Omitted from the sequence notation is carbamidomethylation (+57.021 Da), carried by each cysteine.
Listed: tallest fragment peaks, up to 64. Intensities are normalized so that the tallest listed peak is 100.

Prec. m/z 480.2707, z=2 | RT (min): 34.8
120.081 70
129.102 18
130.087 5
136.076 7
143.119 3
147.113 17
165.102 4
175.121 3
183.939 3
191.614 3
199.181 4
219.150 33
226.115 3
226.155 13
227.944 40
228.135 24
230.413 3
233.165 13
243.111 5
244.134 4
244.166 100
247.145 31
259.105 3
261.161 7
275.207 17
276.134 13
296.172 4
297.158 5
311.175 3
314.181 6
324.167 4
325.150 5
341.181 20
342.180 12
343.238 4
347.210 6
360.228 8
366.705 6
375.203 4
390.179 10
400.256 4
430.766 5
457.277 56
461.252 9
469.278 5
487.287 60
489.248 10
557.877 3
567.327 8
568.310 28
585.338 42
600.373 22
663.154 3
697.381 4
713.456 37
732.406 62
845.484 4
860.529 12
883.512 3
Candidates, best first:
#1 GGLFQGGVPK (99%)
Mods: none
Monoisotopic mass: 958.5236 Da
Precursor mass error: +3.4 ppm
Matched intensity: 57%
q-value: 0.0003
Ion assignments: 120.081: immonium F; 129.102: y1-H2O; 130.087: y1-NH3; 147.113: y1; 226.155: y2-H2O; 228.135: b3; 233.165: LF-CO internal; 243.111: QGG internal; 244.166: y2; 261.161: LF internal; 276.134: FQ internal; 342.180: QGGV internal; 343.238: y3; 347.210: a4; 366.705: y7^2; 375.203: b4; 390.179: FQGG internal; 400.256: y4; 457.277: y5; 568.310: y6-NH3; 585.338: y6; 732.406: y7; 845.484: y8
Apparently also in the isolation window: VFLLPDKK/2 at m/z 480.30, with 247.145: b2; 275.207: y2; 360.228: b3; 487.287: y4; 600.373: y5; 713.456: y6; 860.529: y7

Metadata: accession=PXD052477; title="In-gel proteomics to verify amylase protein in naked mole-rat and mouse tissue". Organisms in this study: Mus musculus and Heterocephalus glaber. Experimental condition: extract: in-gel tryptic digest. Proteolytic enzyme: trypsin. Fragment spectra were generated by HCD and measured on Orbitrap Exploris 480.